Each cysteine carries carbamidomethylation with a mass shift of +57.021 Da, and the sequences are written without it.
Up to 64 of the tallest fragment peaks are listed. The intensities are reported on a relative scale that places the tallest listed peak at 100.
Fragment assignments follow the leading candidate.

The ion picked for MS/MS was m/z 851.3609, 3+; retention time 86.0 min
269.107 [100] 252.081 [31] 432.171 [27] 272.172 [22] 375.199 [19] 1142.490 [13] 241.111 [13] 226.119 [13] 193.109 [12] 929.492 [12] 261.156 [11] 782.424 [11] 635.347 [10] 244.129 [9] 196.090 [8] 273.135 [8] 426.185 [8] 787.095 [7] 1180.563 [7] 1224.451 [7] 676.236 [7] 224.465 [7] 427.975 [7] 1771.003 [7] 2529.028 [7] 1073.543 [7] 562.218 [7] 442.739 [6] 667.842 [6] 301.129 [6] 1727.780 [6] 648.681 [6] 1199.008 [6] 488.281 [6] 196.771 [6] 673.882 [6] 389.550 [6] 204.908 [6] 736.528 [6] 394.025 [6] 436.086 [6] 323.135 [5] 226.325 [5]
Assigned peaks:
y2	261.156
y3	375.199
y4	488.281
y5	635.347
y6	782.424
y7	929.492
y18^2+	1142.490
b2	269.107
b3	432.171
b5	676.236
y2-NH3	244.129
y9-NH3	1180.563
a2	241.111
internal HY-CO	273.135
internal HY	301.129
internal MFF	426.185
Shortlist:
* MHYEDNPTDHDHMFFFLNNK - 0.90
Elemental formula: C114H154N30O34S2 | Calculated monoisotopic mass: 2551.0685 Da | Precursor error: -3.0 ppm | Matched intensity: 55% | Backbone bonds with an ion: 9 of 19 | Observed mass: 2551.061 Da | Order taken from the database: M1-H2, E4-D5, N6-M13, N19-K20

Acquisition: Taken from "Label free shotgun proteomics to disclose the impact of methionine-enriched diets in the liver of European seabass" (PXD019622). This sample is of Dicentrarchus labrax origin. Sample conditions: material: liver; time: 85 days of feeding. Enzyme used for proteolysis: trypsin. The instrument was Q Exactive.